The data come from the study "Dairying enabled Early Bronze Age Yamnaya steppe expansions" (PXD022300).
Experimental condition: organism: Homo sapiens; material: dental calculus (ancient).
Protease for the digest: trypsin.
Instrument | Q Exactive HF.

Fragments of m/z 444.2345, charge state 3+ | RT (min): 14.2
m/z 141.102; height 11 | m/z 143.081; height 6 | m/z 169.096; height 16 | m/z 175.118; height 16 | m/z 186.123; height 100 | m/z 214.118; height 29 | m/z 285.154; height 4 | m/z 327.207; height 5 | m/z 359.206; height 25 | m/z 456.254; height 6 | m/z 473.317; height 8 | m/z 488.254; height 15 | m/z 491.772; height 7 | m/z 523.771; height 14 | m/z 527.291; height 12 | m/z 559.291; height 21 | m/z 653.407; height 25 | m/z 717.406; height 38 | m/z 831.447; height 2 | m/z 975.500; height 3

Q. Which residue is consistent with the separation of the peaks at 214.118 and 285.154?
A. The match is alanine (A): gap 71.036, residue mass 71.037.

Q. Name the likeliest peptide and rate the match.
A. NVAAGSNPM[Oxidation]GIKR
Confidence: confident
Lower-ranked matches: none found

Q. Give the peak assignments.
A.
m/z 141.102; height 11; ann unassigned | m/z 143.081; height 6; ann int(AA) | m/z 169.096; height 16; ann unassigned | m/z 175.118; height 16; ann y1 | m/z 186.123; height 100; ann a2 | m/z 214.118; height 29; ann b2 | m/z 285.154; height 4; ann b3 | m/z 327.207; height 5; ann y6-CH4SO(2+) | m/z 359.206; height 25; ann y6(2+) | m/z 456.254; height 6; ann y9-CH4SO(2+) | m/z 473.317; height 8; ann y4 | m/z 488.254; height 15; ann y9(2+) | m/z 491.772; height 7; ann y10-CH4SO(2+) | m/z 523.771; height 14; ann y10(2+) | m/z 527.291; height 12; ann y11-CH4SO(2+) | m/z 559.291; height 21; ann y11(2+) | m/z 653.407; height 25; ann y6-CH4SO | m/z 717.406; height 38; ann y6 | m/z 831.447; height 2; ann y7 | m/z 975.500; height 3; ann y9

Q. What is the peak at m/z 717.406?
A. What appears at m/z 717.406 is y6, namely the last 6 residues (PMGIKR), charge 1+.

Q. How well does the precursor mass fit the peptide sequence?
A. The m/z calculates to 444.2347, so the error is -0.5 ppm.

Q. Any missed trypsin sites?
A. 1: after K12.